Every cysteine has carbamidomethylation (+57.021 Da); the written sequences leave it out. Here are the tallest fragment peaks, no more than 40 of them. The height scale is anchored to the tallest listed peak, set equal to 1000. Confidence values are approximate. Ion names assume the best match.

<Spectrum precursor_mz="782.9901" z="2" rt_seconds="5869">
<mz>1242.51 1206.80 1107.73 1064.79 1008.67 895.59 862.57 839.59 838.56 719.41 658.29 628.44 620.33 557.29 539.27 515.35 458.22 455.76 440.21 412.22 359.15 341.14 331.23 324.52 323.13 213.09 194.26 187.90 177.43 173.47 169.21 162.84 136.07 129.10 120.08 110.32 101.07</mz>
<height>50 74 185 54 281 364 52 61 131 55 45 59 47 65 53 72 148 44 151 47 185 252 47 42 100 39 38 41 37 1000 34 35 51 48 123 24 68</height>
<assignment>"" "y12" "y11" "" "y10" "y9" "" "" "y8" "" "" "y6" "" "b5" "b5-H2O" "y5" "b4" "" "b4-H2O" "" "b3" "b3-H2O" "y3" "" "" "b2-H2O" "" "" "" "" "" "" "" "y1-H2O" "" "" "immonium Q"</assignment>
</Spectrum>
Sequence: ETQVVLGPLIAIALK - almost certain, 99%
Chemical formula: C73H129N17O20
Monoisotopic mass: 1563.9600 Da
Bonds covered: 8 of 14
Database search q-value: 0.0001
Organism: Labeo rohita

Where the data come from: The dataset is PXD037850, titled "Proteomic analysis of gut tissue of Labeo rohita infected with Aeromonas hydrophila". Species of origin: Labeo rohita. Peptides were produced with trypsin as the protease. Tandem mass spectra were obtained on Orbitrap Fusion by means of HCD fragmentation.